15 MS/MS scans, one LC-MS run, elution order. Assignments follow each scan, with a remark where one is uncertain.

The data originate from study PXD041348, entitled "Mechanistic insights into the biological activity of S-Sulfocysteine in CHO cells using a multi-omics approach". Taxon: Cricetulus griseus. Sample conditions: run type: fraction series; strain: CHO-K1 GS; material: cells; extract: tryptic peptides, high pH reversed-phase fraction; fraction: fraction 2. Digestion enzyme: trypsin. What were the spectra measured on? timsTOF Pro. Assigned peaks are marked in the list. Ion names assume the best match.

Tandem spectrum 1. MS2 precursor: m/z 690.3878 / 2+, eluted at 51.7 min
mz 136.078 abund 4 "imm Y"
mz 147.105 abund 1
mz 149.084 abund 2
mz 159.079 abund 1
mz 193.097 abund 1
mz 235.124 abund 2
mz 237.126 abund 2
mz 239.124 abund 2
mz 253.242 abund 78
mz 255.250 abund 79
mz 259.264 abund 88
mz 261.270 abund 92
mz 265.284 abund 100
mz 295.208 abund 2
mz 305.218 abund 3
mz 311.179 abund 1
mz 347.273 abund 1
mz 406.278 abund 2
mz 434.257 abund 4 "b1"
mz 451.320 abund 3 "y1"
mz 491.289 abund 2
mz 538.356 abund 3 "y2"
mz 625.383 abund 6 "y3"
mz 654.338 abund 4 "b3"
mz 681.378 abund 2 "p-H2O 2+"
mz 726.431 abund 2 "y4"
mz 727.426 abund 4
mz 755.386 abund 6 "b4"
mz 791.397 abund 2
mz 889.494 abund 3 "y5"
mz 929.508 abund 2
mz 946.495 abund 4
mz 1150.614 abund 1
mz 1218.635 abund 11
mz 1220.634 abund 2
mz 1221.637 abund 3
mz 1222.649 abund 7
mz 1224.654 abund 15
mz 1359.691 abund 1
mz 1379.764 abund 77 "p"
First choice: [+304.2071]-EGYTSSK[+304.2071]
Match probability: 0.90
PTMs: a TMTpro tag on the N-terminus and a TMTpro tag on K7; Error: +1.5 ppm; Bond coverage: 6 of 6

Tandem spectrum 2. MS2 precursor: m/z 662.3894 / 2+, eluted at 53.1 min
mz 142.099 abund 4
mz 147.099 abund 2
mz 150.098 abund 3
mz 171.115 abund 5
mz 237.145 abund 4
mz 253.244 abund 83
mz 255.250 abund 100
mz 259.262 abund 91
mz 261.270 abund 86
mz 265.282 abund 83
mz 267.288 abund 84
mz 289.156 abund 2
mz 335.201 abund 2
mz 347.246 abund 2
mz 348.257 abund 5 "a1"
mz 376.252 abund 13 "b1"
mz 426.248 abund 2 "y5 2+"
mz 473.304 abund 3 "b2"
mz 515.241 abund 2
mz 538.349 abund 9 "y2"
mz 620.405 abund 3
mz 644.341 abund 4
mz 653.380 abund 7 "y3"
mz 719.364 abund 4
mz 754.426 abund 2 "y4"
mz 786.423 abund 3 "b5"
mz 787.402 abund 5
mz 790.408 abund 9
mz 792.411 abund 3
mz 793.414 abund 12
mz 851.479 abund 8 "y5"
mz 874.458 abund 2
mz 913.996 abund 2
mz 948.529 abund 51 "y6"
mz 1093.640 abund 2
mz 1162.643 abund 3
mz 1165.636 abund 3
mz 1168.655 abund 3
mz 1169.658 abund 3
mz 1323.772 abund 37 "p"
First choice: [+304.2071]-APPTDSK[+304.2071]
Match probability: 0.90
PTMs: a TMTpro tag on the N-terminus and a TMTpro tag on K7; Error: -3.7 ppm; Bond coverage: 5 of 6

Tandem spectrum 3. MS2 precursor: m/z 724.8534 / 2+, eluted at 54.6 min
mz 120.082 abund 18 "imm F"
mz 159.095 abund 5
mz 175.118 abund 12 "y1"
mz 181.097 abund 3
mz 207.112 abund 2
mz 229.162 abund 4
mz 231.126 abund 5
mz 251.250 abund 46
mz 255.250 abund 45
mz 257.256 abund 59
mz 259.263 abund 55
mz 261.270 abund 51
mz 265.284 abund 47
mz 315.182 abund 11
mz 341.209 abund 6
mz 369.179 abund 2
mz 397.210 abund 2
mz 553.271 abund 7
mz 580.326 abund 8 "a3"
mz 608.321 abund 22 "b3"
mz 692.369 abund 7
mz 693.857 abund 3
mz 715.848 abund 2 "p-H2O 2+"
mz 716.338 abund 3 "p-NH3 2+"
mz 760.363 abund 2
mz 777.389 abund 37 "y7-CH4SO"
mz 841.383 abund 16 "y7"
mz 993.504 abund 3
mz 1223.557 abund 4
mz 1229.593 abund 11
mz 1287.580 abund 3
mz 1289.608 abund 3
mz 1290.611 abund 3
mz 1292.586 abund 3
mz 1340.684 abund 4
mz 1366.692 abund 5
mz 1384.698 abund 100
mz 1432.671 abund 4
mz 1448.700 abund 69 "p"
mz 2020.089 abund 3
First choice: [+304.2071]-TSDPTM[+15.9949]SSFR
Match probability: 0.60

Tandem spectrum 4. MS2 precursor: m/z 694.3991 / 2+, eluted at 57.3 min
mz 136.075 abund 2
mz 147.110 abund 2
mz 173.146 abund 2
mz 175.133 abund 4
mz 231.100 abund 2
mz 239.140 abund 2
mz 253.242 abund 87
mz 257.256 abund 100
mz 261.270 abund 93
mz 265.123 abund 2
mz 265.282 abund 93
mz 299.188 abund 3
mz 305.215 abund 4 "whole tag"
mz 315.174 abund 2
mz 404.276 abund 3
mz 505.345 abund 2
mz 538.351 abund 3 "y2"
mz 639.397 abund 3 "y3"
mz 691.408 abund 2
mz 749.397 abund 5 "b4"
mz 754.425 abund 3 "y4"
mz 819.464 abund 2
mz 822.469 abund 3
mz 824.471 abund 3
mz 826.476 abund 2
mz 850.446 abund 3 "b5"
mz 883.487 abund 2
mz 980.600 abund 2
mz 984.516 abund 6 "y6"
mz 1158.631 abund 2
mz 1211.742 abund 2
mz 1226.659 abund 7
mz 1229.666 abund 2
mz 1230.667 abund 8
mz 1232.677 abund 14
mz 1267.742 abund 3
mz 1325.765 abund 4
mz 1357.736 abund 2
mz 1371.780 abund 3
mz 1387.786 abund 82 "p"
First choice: [+304.2071]-VTEDTSK[+304.2071]
Match probability: 0.90
PTMs: a TMTpro tag on the N-terminus and a TMTpro tag on K7; Error: -1.1 ppm; Bond coverage: 4 of 6

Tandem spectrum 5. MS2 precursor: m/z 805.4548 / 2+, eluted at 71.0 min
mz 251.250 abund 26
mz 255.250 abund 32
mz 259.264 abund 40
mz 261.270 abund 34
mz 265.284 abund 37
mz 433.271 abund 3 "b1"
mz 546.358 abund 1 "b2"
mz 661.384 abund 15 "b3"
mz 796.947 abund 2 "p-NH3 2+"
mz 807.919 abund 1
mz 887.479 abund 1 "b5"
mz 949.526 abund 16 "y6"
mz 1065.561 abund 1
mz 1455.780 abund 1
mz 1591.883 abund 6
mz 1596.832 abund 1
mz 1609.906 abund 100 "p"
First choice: [+304.2071]-QLDPENTGK[+304.2071]
Match probability: 0.90
PTMs: a TMTpro tag on the N-terminus and a TMTpro tag on K9; Error: -1.1 ppm; Bond coverage: 4 of 8

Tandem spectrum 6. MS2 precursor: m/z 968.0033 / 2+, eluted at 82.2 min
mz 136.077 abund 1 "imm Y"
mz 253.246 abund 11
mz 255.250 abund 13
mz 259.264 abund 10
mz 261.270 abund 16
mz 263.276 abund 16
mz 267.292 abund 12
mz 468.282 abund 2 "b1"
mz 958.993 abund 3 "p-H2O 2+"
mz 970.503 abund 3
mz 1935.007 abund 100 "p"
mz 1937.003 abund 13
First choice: [+304.2071]-YNPGYNAEVGDK[+304.2071]
Match probability: 0.60

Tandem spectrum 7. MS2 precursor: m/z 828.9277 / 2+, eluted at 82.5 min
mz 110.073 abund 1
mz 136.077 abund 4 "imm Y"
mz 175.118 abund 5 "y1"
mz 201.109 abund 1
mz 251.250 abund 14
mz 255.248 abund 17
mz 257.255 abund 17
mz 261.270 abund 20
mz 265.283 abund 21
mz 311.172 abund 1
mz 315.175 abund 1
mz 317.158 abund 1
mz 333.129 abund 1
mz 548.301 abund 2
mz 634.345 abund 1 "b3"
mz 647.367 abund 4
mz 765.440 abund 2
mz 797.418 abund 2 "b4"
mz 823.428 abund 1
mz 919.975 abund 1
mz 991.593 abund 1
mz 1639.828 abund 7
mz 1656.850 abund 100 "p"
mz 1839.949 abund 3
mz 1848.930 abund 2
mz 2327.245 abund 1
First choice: [+304.2071]-TNNYQLSDELR
Match probability: 0.90
PTMs: a TMTpro tag on the N-terminus; Error: -1.9 ppm; Bond coverage: 3 of 10

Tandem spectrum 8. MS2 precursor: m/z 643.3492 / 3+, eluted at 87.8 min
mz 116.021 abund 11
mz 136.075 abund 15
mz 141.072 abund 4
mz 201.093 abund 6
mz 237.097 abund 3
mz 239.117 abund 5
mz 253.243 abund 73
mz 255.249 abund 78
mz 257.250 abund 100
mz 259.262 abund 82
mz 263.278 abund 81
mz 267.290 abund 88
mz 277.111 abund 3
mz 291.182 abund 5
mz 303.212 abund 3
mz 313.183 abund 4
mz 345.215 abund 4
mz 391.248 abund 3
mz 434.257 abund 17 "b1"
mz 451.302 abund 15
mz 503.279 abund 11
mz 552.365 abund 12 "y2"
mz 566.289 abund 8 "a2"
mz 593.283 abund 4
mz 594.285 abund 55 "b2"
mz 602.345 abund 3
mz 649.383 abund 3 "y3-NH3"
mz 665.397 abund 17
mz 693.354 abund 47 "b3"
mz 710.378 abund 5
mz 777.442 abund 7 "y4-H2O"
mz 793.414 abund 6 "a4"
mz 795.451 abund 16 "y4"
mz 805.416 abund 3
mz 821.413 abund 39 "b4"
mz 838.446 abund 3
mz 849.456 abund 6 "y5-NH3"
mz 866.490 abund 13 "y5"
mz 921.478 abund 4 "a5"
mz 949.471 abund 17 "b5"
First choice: [+304.2071]-EC[+57.0215]VQQLAENTK[+304.2071]
Match probability: 0.99
PTMs: a TMTpro tag on the N-terminus, carbamidomethylation on C2 and a TMTpro tag on K11; Error: -3.7 ppm; Bond coverage: 8 of 10

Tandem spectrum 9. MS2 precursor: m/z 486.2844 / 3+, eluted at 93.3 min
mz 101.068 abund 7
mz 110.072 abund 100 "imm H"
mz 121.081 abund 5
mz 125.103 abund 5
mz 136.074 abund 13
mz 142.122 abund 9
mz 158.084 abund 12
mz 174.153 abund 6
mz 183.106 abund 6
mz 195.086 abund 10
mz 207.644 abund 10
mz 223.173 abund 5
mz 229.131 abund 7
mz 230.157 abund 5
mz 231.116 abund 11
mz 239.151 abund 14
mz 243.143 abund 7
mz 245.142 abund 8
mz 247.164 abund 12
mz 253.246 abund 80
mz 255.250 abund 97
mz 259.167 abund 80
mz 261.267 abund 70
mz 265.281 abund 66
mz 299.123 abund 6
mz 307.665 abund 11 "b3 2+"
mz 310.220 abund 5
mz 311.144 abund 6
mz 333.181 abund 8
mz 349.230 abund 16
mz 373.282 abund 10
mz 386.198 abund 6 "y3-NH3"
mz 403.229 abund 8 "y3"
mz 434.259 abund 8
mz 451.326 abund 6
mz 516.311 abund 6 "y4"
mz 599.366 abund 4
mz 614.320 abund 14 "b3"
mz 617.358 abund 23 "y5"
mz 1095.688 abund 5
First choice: [+304.2071]-HGDIITIIDR
Match probability: 0.90
PTMs: a TMTpro tag on the N-terminus; Error: -3.9 ppm; Bond coverage: 4 of 9

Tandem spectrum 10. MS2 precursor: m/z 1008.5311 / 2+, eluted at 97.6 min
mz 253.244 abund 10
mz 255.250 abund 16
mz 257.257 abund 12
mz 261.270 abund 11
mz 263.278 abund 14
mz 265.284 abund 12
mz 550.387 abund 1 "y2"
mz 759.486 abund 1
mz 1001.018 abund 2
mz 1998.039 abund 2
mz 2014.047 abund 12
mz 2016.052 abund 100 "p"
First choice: [+304.2071]-LNNLTC[+57.0215]DESDVK[+304.2071]
Match probability: 0.60

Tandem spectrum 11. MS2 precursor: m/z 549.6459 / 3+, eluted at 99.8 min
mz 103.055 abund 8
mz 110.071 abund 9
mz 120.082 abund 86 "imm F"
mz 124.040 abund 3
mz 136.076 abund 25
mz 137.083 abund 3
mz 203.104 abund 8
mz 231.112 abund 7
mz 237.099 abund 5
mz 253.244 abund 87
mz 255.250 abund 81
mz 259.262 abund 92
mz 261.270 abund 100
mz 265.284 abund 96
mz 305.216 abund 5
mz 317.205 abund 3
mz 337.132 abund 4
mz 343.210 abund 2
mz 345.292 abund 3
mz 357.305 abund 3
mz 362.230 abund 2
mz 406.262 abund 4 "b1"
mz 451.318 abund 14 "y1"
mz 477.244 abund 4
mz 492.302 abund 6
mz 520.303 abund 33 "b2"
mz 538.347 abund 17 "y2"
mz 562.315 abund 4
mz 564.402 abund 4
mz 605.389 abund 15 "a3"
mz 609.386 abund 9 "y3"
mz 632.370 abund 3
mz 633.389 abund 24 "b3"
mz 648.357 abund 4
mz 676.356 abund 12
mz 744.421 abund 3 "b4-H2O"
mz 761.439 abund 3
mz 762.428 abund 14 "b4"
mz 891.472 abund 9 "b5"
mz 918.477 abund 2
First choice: [+304.2071]-TNLEEFASK[+304.2071]
Match probability: 0.99
PTMs: a TMTpro tag on the N-terminus and a TMTpro tag on K9; Error: -0.8 ppm; Bond coverage: 8 of 8

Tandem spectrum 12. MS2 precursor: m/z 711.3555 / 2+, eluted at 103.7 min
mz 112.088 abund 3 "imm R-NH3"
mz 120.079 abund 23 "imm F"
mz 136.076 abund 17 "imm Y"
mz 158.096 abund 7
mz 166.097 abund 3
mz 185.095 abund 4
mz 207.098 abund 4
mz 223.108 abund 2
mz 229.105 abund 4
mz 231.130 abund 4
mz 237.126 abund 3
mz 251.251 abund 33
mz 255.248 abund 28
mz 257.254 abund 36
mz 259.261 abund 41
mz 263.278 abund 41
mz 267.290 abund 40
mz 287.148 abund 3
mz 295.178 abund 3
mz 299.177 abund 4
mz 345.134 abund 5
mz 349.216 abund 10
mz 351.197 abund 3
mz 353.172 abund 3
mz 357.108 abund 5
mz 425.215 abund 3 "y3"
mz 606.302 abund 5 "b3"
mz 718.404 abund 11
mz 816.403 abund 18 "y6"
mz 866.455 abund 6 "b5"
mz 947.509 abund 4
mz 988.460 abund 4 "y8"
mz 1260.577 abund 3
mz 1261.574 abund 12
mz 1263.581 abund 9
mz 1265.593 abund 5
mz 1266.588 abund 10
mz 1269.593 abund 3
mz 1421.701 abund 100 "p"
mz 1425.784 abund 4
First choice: [+304.2071]-EGDLFMSYR
Match probability: 0.90
PTMs: a TMTpro tag on the N-terminus; Error: -1.2 ppm; Bond coverage: 4 of 8

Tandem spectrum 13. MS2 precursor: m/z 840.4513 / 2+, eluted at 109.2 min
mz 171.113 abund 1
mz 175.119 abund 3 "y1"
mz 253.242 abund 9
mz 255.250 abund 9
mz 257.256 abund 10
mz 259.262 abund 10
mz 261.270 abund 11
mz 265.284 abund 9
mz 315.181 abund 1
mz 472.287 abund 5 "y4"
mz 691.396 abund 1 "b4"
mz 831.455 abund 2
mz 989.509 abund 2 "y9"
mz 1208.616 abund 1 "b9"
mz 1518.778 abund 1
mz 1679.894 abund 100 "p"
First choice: [+304.2071]-SLADMTAVDVPTR
Match probability: 0.90
PTMs: a TMTpro tag on the N-terminus; Error: -0.2 ppm; Bond coverage: 3 of 12

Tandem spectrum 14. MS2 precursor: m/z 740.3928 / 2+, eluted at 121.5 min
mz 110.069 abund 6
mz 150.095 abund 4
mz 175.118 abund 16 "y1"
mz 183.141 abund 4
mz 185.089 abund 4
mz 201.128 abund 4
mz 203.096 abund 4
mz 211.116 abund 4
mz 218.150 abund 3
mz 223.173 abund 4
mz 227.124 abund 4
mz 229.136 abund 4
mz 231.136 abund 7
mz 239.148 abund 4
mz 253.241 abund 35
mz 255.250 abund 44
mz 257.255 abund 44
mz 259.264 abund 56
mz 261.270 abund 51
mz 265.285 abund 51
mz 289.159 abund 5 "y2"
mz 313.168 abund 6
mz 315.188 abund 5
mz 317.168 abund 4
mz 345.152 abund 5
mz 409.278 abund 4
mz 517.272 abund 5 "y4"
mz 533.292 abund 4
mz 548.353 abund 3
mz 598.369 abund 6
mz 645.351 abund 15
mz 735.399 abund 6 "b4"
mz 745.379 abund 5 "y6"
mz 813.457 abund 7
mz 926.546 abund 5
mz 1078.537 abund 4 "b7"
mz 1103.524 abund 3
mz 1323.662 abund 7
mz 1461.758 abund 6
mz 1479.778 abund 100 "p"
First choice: [+304.2071]-MLADLDDLNR
Match probability: 0.90
PTMs: a TMTpro tag on the N-terminus; Error: -0.9 ppm; Bond coverage: 5 of 9

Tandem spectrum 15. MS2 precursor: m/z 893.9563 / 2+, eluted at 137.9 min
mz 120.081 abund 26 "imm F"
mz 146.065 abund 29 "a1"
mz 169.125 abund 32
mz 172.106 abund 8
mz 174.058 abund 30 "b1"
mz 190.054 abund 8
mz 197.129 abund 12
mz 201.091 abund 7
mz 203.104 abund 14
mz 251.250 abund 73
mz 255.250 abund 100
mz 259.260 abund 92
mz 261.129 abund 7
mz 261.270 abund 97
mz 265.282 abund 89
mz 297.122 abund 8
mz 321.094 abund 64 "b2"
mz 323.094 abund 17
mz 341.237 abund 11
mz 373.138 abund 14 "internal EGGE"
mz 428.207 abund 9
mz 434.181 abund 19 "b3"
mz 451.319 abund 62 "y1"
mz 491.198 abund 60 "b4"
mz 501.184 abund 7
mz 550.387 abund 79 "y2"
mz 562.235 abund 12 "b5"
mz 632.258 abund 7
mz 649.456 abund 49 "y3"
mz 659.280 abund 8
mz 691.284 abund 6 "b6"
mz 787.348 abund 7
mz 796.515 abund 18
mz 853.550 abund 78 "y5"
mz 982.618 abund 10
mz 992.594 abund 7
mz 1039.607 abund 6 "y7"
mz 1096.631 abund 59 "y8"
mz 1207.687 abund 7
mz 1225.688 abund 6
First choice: [+42.0106]-MM[+15.9949]LGAEGGEGFVVK[+304.2071]
Match probability: 0.85
Alternative assignments: [+42.0106]-M[+15.9949]MLGAEGGEGFVVK[+304.2071] [0.15]
PTMs: acetylation on the N-terminus, oxidation on M2 and a TMTpro tag on K14; Error: +0.8 ppm; Bond coverage: 11 of 13